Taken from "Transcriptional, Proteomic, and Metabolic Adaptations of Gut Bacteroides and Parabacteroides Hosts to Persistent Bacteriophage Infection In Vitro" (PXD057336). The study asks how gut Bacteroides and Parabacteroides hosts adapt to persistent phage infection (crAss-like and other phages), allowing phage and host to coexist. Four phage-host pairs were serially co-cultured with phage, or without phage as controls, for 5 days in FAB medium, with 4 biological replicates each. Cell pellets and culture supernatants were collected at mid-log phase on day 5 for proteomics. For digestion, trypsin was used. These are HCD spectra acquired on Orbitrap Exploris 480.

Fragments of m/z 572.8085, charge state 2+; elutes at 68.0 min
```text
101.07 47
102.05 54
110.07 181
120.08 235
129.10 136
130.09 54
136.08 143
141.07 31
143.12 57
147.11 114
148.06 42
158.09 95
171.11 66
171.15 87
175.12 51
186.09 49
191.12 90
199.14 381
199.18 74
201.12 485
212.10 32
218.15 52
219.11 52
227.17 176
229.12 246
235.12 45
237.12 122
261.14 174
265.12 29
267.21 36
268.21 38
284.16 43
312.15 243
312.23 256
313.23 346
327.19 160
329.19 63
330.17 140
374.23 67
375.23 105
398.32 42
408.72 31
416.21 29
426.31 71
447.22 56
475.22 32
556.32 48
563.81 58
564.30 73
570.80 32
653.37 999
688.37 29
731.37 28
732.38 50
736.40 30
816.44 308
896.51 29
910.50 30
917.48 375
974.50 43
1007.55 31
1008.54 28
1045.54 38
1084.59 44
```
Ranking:
- HPFDAFIVAK, probability 0.90
Formula: C56H81N13O13; Theoretical neutral mass: 1143.6077 Da; Error: -4.6 ppm; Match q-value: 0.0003; Observed mass: 1143.602 Da; Order not shown by the fragments: F3-V8
Fragment annotation: 201.12: y2-NH3 | 120.08: immonium F | 110.07: immonium H | 129.10: y1-H2O | 147.11: y1 | 564.30: prec-NH3 2+ | 563.81: prec-H2O 2+ | 130.09: y1-NH3 | 218.15: y2 | 235.12: b2 | 1007.55: y9 | 910.50: y8
Apparently also in the isolation window: DLTYPNIGPR, 2+, precursor 573.30. Ions: 175.12: y1 | 229.12: b2 | 329.19: y3 | 330.17: b3 | 556.32: y5 | 653.37: y6 | 816.44: y7 | 917.48: y8